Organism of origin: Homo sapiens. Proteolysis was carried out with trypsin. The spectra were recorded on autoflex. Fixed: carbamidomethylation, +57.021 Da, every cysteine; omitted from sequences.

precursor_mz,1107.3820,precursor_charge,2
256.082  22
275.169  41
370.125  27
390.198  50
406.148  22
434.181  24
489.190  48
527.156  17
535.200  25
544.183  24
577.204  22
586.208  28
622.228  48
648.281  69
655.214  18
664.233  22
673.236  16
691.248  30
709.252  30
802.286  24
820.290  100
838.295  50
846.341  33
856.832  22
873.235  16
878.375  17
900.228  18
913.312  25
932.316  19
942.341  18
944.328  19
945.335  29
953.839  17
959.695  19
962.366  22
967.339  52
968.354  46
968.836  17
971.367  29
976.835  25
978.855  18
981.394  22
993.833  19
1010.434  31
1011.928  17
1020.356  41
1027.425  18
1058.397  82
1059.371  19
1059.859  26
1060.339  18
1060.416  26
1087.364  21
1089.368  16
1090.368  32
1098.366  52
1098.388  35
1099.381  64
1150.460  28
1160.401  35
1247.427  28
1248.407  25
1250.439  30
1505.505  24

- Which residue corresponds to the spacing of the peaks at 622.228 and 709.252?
  Between the peaks lies a gap of 87.024, matching serine (S), for which the residue mass is 87.032.

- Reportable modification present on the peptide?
  Affirmative: phosphorylation on S14.

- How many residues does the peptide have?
  It contains 21 residues.

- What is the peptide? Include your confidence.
  SSSGSTDSEESTDS(ph)EEEDGAK
Confidence in the match: near certain, 98%
Lower-ranked matches: none

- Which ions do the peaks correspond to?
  {"820.290": "b9-H2O", "1058.397": "prec-H3PO4++", "648.281": "y6", "967.339": "b10", "838.295": "b9", "390.198": "y4", "622.228": "b7", "489.190": "b6-H2O", "275.169": "y3", "1020.356": "y19++", "1160.401": "y10", "1098.388": "prec-H2O++", "846.341": "y8-H3PO4", "691.248": "b8-H2O", "709.252": "b8", "971.367": "y19-H3PO4++", "1247.427": "y11", "976.835": "y18++", "1505.505": "y13", "944.328": "y8", "1059.371": "y9"}

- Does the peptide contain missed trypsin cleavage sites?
  No, none.